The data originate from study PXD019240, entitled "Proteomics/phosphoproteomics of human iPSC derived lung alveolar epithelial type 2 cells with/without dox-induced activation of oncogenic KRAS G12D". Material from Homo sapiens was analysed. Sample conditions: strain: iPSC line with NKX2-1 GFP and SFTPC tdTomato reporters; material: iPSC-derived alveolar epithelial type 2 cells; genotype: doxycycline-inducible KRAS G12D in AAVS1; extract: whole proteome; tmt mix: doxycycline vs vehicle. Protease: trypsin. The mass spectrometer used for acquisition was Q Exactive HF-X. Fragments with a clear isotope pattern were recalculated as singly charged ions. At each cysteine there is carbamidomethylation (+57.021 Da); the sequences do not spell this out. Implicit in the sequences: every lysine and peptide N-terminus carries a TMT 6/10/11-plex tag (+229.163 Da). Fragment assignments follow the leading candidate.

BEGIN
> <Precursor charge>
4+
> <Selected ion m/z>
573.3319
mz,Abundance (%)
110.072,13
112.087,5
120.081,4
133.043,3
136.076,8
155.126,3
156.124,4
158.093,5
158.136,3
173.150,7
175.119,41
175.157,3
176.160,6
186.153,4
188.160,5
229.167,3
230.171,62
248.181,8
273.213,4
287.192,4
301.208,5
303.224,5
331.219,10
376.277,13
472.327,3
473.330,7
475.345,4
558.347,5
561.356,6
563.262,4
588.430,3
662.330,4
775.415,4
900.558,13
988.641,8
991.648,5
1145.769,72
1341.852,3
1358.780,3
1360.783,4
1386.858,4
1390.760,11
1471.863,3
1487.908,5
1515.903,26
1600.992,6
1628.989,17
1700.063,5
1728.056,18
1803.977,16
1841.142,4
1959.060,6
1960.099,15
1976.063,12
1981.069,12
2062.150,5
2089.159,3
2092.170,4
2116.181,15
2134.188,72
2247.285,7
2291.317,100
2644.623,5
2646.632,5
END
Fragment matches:
- 175.119: y1
- 563.262: y4
- 662.330: y5
- 775.415: y6
- 1390.760: y9
- 1960.099: y12
- 331.219: b1
- 900.558: b4
- 1386.858: b6
- 1515.903: b7
- 1628.989: b8
- 1728.056: b9
- 1841.142: b10
- 2116.181: b12
- 158.093: y1-NH3
- 303.224: a1
- 1487.908: a7
- 1600.992: a8
- 1700.063: a9
- 112.087: imm R-NH3
- 133.043: imm C(cam)
- 230.171: cleaved tag
Potential peptides:
* TPKDKEEIVICDR: secure
Formula: C91[13C]12H175N22[15N]3O30S; Theoretical neutral mass: 2289.2971 Da; Precursor mass error: +0.6 ppm; Intensity explained: 37%; Bonds covered: 8 of 12; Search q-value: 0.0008; Source protein: Ubiquilin-4 (UBQLN4, Q9NRR5); Organism: Homo sapiens; Stretches of unproven order: P2-D4, K5-E6, C11-D12